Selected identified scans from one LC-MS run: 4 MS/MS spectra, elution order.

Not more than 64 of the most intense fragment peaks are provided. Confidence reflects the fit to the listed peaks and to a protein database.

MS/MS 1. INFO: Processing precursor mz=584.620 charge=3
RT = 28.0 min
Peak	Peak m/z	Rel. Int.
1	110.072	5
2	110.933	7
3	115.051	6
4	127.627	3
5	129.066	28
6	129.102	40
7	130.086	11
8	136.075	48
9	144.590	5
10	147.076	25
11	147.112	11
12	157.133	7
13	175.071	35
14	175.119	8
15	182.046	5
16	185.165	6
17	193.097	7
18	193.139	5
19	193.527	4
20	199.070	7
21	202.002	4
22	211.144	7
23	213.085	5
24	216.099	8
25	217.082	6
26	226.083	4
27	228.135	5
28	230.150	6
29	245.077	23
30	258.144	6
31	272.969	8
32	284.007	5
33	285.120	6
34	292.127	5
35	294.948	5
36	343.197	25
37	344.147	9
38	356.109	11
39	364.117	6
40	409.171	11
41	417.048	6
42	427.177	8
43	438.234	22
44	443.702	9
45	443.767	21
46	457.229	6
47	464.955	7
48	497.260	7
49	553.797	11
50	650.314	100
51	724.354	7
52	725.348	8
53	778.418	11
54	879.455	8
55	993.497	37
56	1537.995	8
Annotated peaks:
| m/z | ion |
|---|---|
| 129.10 | y1-H2O+ |
| 130.09 | y1-NH3+ |
| 136.08 | immonium Y |
| 147.08 | a2+ |
| 147.11 | y1+ |
| 175.07 | b2+ |
| 213.09 | int(PD) |
| 216.10 | int(SQ) |
| 217.08 | int(N[+0.9840]E-CO) |
| 228.14 | int(LN) |
| 230.15 | int(TK) |
| 245.08 | int(N[+0.9840]E) |
| 258.14 | y2-NH3+ |
| 285.12 | b3-H2O+ |
| 292.13 | int(YQ) |
| 344.15 | int(N[+0.9840]EV) |
| 438.23 | y3+ |
| 457.23 | int(N[+0.9840]EVL) |
| 553.80 | y9++ |
| 650.31 | y5+ |
| 879.46 | y7+ |
| 993.50 | y8+ |
Hits:
1. SSQN[+0.9840]EVLNTKPDYQK (fairly confident)
2. SSQ[+0.9840]NEVLNTKPDYQK (doubtful)
Modified residues: deamidation on N4
Backbone bonds with an ion: 7 of 14
Protein match: Kinetochore-associated protein DSN1 homolog (DSN1, Q9H410)
Observed mass: 1750.838 Da
Stretches of unproven order: Q3-V6, T9-K10, P11-D12, Y13-Q14

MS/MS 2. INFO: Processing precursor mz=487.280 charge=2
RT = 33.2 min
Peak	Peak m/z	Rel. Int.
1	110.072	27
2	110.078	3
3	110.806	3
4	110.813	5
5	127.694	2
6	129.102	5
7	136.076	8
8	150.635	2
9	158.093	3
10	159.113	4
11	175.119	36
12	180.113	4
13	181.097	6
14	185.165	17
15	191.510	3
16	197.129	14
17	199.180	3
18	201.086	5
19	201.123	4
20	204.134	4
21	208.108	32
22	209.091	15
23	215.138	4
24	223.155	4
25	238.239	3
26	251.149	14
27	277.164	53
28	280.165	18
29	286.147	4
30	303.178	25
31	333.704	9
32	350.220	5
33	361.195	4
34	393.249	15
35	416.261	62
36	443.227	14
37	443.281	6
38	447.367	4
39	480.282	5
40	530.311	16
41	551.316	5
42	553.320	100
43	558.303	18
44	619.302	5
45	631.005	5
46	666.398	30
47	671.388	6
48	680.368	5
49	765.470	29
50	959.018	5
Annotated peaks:
| m/z | ion |
|---|---|
| 110.07 | immonium H |
| 158.09 | y1-NH3+ |
| 175.12 | y1+ |
| 181.10 | a2+ |
| 197.13 | int(PV) |
| 209.09 | b2+ |
| 223.16 | int(IH-CO) |
| 251.15 | int(IH) |
| 277.16 | y4++ |
| 280.17 | a3+ |
| 286.15 | y2-NH3+ |
| 303.18 | y2+ |
| 333.70 | y5++ |
| 350.22 | int(VIH) |
| 416.26 | y3+ |
| 530.31 | a5+ |
| 553.32 | y4+ |
| 558.30 | b5+ |
| 666.40 | y5+ |
| 671.39 | b6+ |
| 765.47 | y6+ |
Hits:
1. [-17.0265]-QPVIHLQR (confident)
Modified residues: cyclisation to pyroglutamate on the N-terminus
Backbone bonds with an ion: 6 of 7
Protein match: Kinetochore-associated protein NSL1 homolog (NSL1, Q96IY1)
Observed mass: 972.545 Da
Stretches of unproven order: Q1-P2

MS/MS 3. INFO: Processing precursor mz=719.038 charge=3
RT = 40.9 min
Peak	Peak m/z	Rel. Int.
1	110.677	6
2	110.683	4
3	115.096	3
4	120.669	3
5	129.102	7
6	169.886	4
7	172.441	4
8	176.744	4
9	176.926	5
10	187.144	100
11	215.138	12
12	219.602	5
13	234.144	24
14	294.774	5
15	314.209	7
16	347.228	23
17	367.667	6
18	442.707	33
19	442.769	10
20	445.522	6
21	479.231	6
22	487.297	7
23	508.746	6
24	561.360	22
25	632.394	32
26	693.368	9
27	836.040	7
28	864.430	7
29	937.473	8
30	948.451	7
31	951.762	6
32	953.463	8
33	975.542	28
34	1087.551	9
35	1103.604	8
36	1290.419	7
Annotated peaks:
| m/z | ion |
|---|---|
| 129.10 | y1-H2O+ |
| 187.14 | a2+ |
| 215.14 | b2+ |
| 234.14 | y2+ |
| 314.21 | int(ILS) |
| 347.23 | y3+ |
| 561.36 | y5+ |
| 632.39 | y6+ |
| 693.37 | b6+ |
| 864.43 | b8+ |
| 948.45 | b9-NH3+ |
| 975.54 | y9+ |
Hits:
1. TIQNHVGNTSQDDIATILSK (fairly confident)
Modified residues: none
Backbone bonds with an ion: 8 of 19
Protein match: Outer kinetochore KNL1 complex subunit KNL1 (KNL1, Q8NG31)
Observed mass: 2154.092 Da
Stretches of unproven order: T1-I2, Q3-V6, G7-N8, T9-Q11, D12-I14, T16-I17, S19-K20

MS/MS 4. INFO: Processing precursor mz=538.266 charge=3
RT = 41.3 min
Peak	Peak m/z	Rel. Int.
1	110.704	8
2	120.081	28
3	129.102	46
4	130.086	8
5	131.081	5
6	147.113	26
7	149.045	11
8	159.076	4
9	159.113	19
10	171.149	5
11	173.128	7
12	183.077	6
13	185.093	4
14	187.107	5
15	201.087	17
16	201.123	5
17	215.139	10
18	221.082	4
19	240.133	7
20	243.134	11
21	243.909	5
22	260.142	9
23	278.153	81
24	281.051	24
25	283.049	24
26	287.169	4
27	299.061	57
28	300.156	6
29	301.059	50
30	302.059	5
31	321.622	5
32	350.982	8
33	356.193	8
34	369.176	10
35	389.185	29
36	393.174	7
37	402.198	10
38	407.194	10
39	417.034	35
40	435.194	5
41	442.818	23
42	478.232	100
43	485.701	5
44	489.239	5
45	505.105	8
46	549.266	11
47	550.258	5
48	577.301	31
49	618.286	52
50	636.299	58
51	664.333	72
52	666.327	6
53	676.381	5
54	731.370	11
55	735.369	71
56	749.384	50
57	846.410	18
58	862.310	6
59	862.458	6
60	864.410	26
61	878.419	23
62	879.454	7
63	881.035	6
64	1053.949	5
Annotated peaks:
| m/z | ion |
|---|---|
| 120.08 | immonium F |
| 129.10 | y1-H2O+ |
| 130.09 | y1-NH3+ |
| 131.08 | int(AS-CO) |
| 147.11 | y1+ |
| 159.08 | int(AS) |
| 159.11 | int(SV-CO) |
| 173.13 | int(SL-CO) |
| 183.08 | int(EA-H2O) |
| 187.11 | int(SV) |
| 201.09 | int(EA) |
| 201.12 | int(SL) |
| 215.14 | int(LE-CO) |
| 243.13 | int(LE) |
| 260.14 | y2-H2O+ |
| 278.15 | y2+ |
| 287.17 | b3+ |
| 300.16 | int(VAE) |
| 389.19 | y3-H2O+ |
| 402.20 | b4+ |
| 407.19 | y3+ |
| 478.23 | y4+ |
| 549.27 | b5+ |
| 577.30 | y5+ |
| 618.29 | b6-H2O+ |
| 636.30 | b6+ |
| 664.33 | y6+ |
| 731.37 | b7-H2O+ |
| 735.37 | y7+ |
| 749.38 | b7+ |
| 864.41 | y8+ |
| 878.42 | b8+ |
Hits:
1. KASDFSLEASVAEMK (confident)
Modified residues: none
Backbone bonds with an ion: 12 of 14
Protein match: Kinetochore-associated protein DSN1 homolog (DSN1, Q9H410)
Observed mass: 1611.776 Da
Stretches of unproven order: K1-S3

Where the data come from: organism=Homo sapiens. Fragmentation type: HCD.